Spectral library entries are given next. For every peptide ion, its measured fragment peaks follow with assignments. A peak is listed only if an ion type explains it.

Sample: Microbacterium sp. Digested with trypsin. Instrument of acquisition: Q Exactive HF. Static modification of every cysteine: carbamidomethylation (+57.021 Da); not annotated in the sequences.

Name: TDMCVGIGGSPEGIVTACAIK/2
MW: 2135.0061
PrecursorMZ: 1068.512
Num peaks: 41
147.11 4 y1
217.08 10 b2
232.11 7 internal CV-CO
260.11 7 internal CV
260.20 3 y2
292.08 10 internal MC
317.13 8 internal CVG
331.23 4 y3
348.12 11 b3
391.15 5 internal MCV
397.21 3 internal PEGI
404.16 3 internal TACA
407.10 5 internal DMC
430.21 3 internal CVGI
480.16 5 a4
491.27 15 y4
496.28 3 internal PEGIV
508.15 15 b4
562.30 10 y5
579.23 3 a5
589.21 3 b5-H2O
607.22 8 b5
636.25 3 a6
663.35 26 y6
664.24 13 b6
749.33 3 a7
759.32 4 b7-H2O
762.42 17 y7
777.33 7 b7
875.50 3 y8
932.53 13 y9
960.39 3 b10-H2O
1158.62 61 y11
1245.66 14 y12
1302.67 23 y13
1341.69 6 y14-H2O
1359.70 100 y14
1472.78 14 y15
1511.79 4 y16-H2O
1529.80 58 y16
1628.87 12 y17
ID confidence: 99%

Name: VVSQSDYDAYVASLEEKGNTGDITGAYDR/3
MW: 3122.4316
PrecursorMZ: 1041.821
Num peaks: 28
216.10 100 internal SQ
268.16 6 b3-H2O
279.10 5 internal DY
285.12 6 internal SQS-H2O
286.18 16 b3
290.15 5 y2
303.13 17 internal SQS
350.14 8 internal YDA
394.12 5 internal DYD
396.22 8 b4-H2O
418.16 19 internal SQSD
453.21 8 y3
581.27 32 y5
682.32 37 y6
795.40 60 y7
910.43 8 y8
967.45 19 y9
1068.49 22 y10
1182.53 16 y11
1239.56 72 y12
1355.61 5 y25++
1367.65 32 y13
1496.71 24 y14
1625.73 25 y15
1738.79 6 y16
1825.86 20 y17
1896.90 24 y18
1995.93 14 y19
ID confidence: 99%

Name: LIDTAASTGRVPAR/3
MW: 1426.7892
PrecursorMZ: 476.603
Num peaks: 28
112.09 6 immonium R-NH3
115.09 2 internal AA-CO
143.08 2 internal AA
145.10 2 internal TA-CO
157.11 2 y1-H2O
158.09 2 y1-NH3
173.09 6 internal TA
175.12 33 y1
189.09 7 internal ST
199.07 8 internal DT-H2O
199.18 100 a2
217.08 6 internal DT
227.18 14 b2
229.12 2 internal ID
270.11 8 internal DTA-H2O
288.12 5 internal DTA
326.18 1 y3-NH3
343.21 8 y3
359.15 2 internal DTAA
442.28 2 y4
493.28 1 y10++
543.81 6 y11++
601.32 21 y12++
638.37 6 y6-NH3
657.87 2 y13++
739.42 6 y7-NH3
826.46 7 y8-NH3
897.49 6 y9-NH3
ID confidence: 99%

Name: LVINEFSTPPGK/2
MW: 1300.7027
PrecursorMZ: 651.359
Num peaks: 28
120.08 4 immonium F
129.10 7 y1-H2O
147.11 4 y1
185.16 79 a2
200.14 2 internal IN-CO
204.14 5 y2
213.16 56 b2
228.13 13 internal IN
244.09 8 internal NE
284.16 6 y3-NH3
301.19 14 y3
327.20 3 internal VIN
357.18 7 internal INE
380.23 8 y4-H2O
391.16 4 internal NEF
398.24 100 y4
456.25 3 internal VINE
499.28 8 y5
504.25 3 internal INEF
586.32 12 y6
733.39 16 y7
862.43 11 y8
887.46 25 b8-NH3
959.44 3 y9-NH3
976.47 24 y9
1072.54 3 y10-NH3
1089.56 22 y10
1188.62 4 y11
ID confidence: 99%